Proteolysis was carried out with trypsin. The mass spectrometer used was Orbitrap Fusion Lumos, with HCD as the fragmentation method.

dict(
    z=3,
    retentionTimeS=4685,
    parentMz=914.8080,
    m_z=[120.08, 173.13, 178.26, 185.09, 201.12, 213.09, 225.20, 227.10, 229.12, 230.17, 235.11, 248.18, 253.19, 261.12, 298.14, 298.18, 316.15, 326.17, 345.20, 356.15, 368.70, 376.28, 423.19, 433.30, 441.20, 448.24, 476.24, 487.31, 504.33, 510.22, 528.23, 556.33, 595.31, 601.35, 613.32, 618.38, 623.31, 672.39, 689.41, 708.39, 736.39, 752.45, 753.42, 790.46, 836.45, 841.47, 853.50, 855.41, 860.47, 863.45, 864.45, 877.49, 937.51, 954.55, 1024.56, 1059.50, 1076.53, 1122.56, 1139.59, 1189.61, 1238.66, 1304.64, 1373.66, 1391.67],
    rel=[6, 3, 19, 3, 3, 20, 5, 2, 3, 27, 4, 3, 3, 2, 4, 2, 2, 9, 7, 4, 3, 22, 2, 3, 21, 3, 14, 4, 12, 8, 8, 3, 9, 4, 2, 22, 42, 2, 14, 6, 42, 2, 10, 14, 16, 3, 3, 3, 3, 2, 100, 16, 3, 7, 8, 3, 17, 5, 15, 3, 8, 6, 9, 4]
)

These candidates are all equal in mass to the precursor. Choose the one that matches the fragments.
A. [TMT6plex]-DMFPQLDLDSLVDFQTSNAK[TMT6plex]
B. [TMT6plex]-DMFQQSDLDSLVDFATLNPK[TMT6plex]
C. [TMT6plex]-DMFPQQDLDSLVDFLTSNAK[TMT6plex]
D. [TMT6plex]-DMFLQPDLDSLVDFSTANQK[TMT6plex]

Choose D, [TMT6plex]-DMFLQPDLDSLVDFSTANQK[TMT6plex].

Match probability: 99%
Peak identities:
376.28 → y1+
504.33 → y2+
618.38 → y3+
689.41 → y4+
790.46 → y5+
877.49 → y6+
1024.56 → y7+
1139.59 → y8+
1238.66 → y9+
345.20 → b1+
476.24 → b2+
623.31 → b3+
736.39 → b4+
864.45 → b5+
1076.53 → b7+
1189.61 → b8+
1304.64 → b9+
1391.67 → b10+
487.31 → y2-NH3+
601.35 → y3-NH3+
672.39 → y4-NH3+
860.47 → y6-NH3+
1122.56 → y8-NH3+
1059.50 → b7-NH3+
1373.66 → b10-H2O+
448.24 → a2+
595.31 → a3+
708.39 → a4+
836.45 → a5+
173.13 → int. SL-CO
185.09 → int. PD-CO
201.12 → int. SL
213.09 → int. PD
229.12 → int. DL
235.11 → int. FS
298.14 → int. LDS-H2O
316.15 → int. LDS
326.17 → int. PDL
441.20 → int. PDLD
528.23 → int. PDLDS
120.08 → imm F
230.17 → cleaved tag